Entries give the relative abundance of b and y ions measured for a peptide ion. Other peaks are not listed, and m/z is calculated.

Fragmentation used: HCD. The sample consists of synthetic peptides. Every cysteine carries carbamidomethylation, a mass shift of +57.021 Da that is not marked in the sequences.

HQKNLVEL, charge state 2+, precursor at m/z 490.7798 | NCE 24
132.102:6 <y1+>,
261.145:28 <y2+>,
266.125:17 <b2+>,
360.213:6 <y3+>,
360.711:33 <b6++>,
425.233:100 <b7++>,
621.347:17 <b5+>,
715.435:17 <y6+>,
720.415:89 <b6+>,
843.493:22 <y7+>,
849.458:11 <b7+>

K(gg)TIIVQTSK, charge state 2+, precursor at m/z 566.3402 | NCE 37
147.113:49 <y1+>,
234.145:53 <y2+>,
335.193:90 <y3+>,
344.193:19 <b2+>,
457.277:31 <b3+>,
463.251:59 <y4+>,
562.320:100 <y5+>,
570.361:21 <b4+>,
669.429:22 <b5+>,
675.404:95 <y6+>,
788.488:95 <y7+>,
889.535:75 <y8+>

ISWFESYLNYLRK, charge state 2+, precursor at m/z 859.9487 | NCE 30
147.113:5 <y1+>,
201.123:16 <b2+>,
303.214:21 <y2+>,
387.203:20 <b3+>,
416.298:13 <y3+>,
534.271:9 <b4+>,
579.361:20 <y4+>,
666.851:34 <y10++>,
693.404:44 <y5+>,
759.891:52 <y11++>,
803.407:51 <y12++>,
806.488:44 <y6+>,
969.552:41 <y7+>,
1056.584:100 <y8+>,
1185.626:99 <y9+>,
1332.695:78 <y10+>,
1518.774:11 <y11+>,
1605.806:7 <y12+>

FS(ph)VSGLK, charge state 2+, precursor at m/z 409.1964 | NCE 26
147.113:42 <y1+>,
260.197:9 <y2+>,
315.074:29 <b2+>,
317.218:26 <y3+>,
404.250:100 <y4+>,
414.142:1 <b3+>,
503.319:81 <y5+>,
558.196:2 <b5+>,
670.317:82 <y6+>

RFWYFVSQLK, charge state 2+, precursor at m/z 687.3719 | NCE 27
147.113:55 <y1+>,
260.197:51 <y2+>,
388.255:8 <y3+>,
450.232:23 <b6++>,
475.287:22 <y4+>,
493.748:9 <b7++>,
574.356:9 <y5+>,
614.319:9 <b9++>,
653.319:19 <b4+>,
721.424:10 <y6+>,
800.388:34 <b5+>,
899.456:51 <b6+>,
986.488:23 <b7+>,
1114.547:100 <b8+>,
1217.635:9 <y9+>,
1227.631:64 <b9+>